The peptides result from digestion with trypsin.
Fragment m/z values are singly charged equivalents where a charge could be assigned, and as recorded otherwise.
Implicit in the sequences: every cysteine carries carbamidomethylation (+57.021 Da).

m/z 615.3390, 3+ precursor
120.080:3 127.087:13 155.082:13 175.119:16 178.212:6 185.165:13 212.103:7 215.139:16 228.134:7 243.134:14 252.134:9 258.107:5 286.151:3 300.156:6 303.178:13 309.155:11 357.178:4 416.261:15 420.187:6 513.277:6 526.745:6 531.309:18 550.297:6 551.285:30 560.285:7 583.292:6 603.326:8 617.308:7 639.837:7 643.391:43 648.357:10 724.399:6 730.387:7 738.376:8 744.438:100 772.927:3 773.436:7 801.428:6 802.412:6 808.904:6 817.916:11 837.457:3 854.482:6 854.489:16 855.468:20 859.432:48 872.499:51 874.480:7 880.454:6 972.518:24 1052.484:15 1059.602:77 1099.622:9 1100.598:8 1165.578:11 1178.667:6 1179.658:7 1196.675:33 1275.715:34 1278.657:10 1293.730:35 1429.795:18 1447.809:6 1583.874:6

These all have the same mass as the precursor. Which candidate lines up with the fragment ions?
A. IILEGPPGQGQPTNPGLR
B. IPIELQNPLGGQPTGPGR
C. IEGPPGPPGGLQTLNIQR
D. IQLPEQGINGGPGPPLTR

Answer: C
Number of matched b and y ions: 1 for A, 3 for B, 18 for C and 1 for D.

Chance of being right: 99%
Annotated peaks: internal GP-CO 127.087; internal GP 155.082; y1 175.119; internal PGG 212.103; a2 215.139; internal LN 228.134; b2 243.134; internal GPP 252.134; y2-NH3 286.151; b3 300.156; y2 303.178; internal GPPG 309.155; y3 416.261; y4-NH3 513.277; internal PPGGLQ 550.297; b6 551.285; y5 643.391; y14++ 724.399; y6 744.438; y15++ 772.927; b9 802.412; y7-H2O 854.482; y7-NH3 855.468; b10 859.432; y7 872.499; b11 972.518; y10 1099.622; y11-H2O 1178.667; y11-NH3 1179.658; y11 1196.675; y12-H2O 1275.715; y12 1293.730; y14-H2O 1429.795; y14 1447.809; y16-H2O 1583.874